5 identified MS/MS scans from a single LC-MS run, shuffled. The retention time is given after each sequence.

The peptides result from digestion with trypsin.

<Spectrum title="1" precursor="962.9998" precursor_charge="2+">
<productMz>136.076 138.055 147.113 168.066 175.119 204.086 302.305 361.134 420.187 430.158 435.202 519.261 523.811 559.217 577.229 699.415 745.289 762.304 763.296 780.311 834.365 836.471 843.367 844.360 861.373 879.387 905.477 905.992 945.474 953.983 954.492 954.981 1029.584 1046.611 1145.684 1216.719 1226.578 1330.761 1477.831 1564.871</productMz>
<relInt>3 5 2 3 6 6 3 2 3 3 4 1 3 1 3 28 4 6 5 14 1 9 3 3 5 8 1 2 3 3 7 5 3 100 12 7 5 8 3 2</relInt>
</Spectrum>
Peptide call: DSGTSFNAVPLHPNTVLR
Certainty: 99%
Alternative assignments: none in contention
Peaks accounted for:
175.119,y1
361.134,b4
420.187,int. SFNA
430.158,b5-H2O
523.811,y9++
577.229,b6-H2O
699.415,y6
762.304,b8-H2O
763.296,b8-NH3
780.311,b8
836.471,y7
861.373,b9-H2O
879.387,b9
905.477,y17++
953.983,parent-H2O++
954.492,parent-NH3++
1029.584,y9-NH3
1046.611,y9
1145.684,y10
1216.719,y11
1226.578,b12
1330.761,y12
1477.831,y13
1564.871,y14
tR = 82.1 min

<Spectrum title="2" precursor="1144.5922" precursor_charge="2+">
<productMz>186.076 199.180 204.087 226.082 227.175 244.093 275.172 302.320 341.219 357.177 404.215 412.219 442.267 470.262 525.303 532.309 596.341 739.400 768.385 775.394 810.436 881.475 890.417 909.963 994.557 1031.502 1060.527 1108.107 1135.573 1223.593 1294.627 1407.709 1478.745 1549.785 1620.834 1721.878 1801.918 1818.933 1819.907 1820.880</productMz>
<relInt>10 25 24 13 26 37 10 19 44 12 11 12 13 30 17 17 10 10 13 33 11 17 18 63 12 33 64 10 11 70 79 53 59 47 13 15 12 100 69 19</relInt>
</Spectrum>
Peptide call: IINEPTAAALAYGLDNEKEQK
Certainty: 99%
Alternative assignments: none in contention
Peaks accounted for:
199.180,a2
226.082,int. NE-H2O
227.175,b2
244.093,int. NE
275.172,y2
341.219,b3
357.177,int. INE
404.215,y3
412.219,int. PTAAA
442.267,a4
470.262,b4
525.303,int. PTAAAL
532.309,y4
739.400,b7
775.394,y6
810.436,b8
881.475,b9
890.417,y7
909.963,y17++
994.557,b10
1031.502,y19++
1060.527,y9
1223.593,y10
1294.627,y11
1407.709,y12
1478.745,y13
1549.785,y14
1620.834,y15
1721.878,y16
1801.918,y17-NH3
1818.933,y17
tR = 82.2 min

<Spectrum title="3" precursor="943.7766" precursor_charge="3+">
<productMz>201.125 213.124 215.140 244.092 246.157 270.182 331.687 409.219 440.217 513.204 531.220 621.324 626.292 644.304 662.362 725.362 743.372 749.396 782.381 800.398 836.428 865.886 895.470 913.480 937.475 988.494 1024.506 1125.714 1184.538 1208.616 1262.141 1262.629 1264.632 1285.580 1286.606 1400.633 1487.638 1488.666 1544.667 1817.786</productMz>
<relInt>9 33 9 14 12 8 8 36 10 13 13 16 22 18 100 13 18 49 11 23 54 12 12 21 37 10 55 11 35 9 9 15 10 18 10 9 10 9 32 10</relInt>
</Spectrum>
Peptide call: DGAWTLVGIVSWGSDTC(cam)STSSPGVYAR
Certainty: 99%
Alternative assignments: none in contention
Peaks accounted for:
215.140,int. TL
244.092,b3
246.157,y2
270.182,int. LVG
331.687,y6++
409.219,y3
531.220,b5
626.292,b6-H2O
644.304,b6
662.362,y6
725.362,b7-H2O
743.372,b7
749.396,y7
782.381,b8-H2O
800.398,b8
836.428,y8
865.886,y16++
895.470,b9-H2O
913.480,b9
937.475,y9
1024.506,y10
1184.538,y11
1285.580,y12
1487.638,y14
1544.667,y15
1817.786,y17
tR = 115.2 min

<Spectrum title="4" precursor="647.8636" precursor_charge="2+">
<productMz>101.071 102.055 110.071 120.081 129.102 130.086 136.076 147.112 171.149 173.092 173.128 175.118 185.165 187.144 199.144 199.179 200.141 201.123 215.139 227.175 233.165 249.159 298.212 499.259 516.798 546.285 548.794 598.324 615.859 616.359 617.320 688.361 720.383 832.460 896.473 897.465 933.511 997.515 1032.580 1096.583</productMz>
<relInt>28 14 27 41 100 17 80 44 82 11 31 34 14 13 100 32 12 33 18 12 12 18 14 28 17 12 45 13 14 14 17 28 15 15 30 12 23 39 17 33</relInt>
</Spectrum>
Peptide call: VVVTGIEM(ox)FRK
Certainty: 99%
Alternative assignments: none in contention
Peaks accounted for:
102.055,immonium E
120.081,immonium F
129.102,y1-H2O
130.086,y1-NH3
147.112,y1
171.149,a2
173.128,int. VT-CO
199.144,b2
201.123,int. VT
298.212,b3
499.259,y8++
516.798,y9-CH4SO++
548.794,y9++
598.324,y10++
615.859,parent-CH4SO++
616.359,parent-CH4SO++ iso1
896.473,y7
933.511,y8-CH4SO
997.515,y8
1032.580,y9-CH4SO
1096.583,y9
tR = 57.5 min

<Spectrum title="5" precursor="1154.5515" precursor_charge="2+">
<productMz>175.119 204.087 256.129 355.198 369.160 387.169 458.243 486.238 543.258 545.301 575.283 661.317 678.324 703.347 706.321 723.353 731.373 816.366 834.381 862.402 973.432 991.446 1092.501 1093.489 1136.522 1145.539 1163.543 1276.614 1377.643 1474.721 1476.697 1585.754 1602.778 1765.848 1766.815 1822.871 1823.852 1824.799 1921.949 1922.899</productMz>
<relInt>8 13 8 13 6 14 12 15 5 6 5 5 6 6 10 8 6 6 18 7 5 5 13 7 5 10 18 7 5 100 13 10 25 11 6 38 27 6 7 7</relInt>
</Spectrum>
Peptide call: MPSAVGYQPTLATEMGELQER
Certainty: 99%
Alternative assignments: none in contention
Peaks accounted for:
175.119,y1
256.129,int. PSA
355.198,int. PSAV
369.160,b4-H2O
387.169,b4
458.243,a5
486.238,b5
543.258,b6
545.301,y4
575.283,int. PSAVGY
678.324,a7
706.321,b7
731.373,y6
816.366,b8-H2O
834.381,b8
862.402,y7
973.432,y8-H2O
991.446,y8
1092.501,y9
1145.539,parent-H2O++
1163.543,y10
1276.614,y11
1377.643,y12
1474.721,y13
1585.754,y14-NH3
1602.778,y14
1765.848,y15
1822.871,y16
1921.949,y17
tR = 102.7 min